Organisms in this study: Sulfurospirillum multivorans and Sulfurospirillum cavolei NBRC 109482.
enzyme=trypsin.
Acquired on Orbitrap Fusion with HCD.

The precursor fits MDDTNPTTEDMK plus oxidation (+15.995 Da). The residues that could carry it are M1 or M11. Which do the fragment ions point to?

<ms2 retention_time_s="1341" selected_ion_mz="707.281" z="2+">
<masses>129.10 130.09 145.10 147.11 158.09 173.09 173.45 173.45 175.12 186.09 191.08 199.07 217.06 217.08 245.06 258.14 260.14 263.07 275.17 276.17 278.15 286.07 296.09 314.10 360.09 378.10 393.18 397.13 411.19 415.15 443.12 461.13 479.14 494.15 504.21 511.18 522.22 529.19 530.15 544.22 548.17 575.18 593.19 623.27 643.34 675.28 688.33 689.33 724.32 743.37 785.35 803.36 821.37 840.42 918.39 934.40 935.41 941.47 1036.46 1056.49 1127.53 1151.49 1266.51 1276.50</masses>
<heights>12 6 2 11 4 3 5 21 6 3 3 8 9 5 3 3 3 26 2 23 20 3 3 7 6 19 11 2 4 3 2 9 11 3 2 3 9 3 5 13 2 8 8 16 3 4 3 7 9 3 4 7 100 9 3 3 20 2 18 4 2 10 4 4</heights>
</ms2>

Evidence: b2 at 263.07, y7 at 821.37 and y8 at 935.41. Fits M1. Does not fit M11. site: M1 | peptide: M(+15.99)DDTNPTTEDMK.

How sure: high, 99%
Marked peaks:
y1-H2O 129.10
y1-NH3 130.09
y1 147.11
b2-CH4SO 199.07
int. DT 217.08
b2-H2O 245.06
y2-H2O 260.14
b2 263.07
y2 278.15
b3-CH4SO 314.10
b3-H2O 360.09
b3 378.10
y3 393.18
y7(2+) 411.19
b4-CH4SO 415.15
b4-H2O 461.13
b4 479.14
y4-H2O 504.21
y4 522.22
b5-CH4SO 529.19
int. PTTED 544.22
b5-H2O 575.18
b5 593.19
y5 623.27
p-CH4SO(2+) 675.28
y6 724.32
y7-H2O 803.36
y7 821.37
y8-NH3 918.39
y8 935.41
y9 1036.46
y10 1151.49
y11 1266.51